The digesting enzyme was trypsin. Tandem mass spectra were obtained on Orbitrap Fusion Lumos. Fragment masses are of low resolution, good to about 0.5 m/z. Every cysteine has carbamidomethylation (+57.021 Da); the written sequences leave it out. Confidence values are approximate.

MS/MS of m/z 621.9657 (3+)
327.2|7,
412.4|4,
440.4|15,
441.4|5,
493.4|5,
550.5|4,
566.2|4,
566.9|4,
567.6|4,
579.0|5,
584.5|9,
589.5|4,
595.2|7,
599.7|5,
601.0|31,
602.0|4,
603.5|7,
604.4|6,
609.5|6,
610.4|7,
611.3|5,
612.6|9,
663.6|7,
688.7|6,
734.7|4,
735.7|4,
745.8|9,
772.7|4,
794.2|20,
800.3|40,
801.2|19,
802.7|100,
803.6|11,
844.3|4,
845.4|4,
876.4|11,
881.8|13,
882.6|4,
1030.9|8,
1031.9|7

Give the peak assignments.
550.5 -> y4, 663.6 -> y5, 493.4 -> y8++, 566.9 -> y9++, 745.8 -> y12++, 802.7 -> y13++, 876.4 -> y14++, 584.5 -> y14+++, 440.4 -> b7++, 601.0 -> b10++

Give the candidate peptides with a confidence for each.
LM(ox)NNNEFNHALEVFR
Confidence: confident, 99%

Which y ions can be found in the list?
y4, y5, y8, y9, y12, y13 and y14.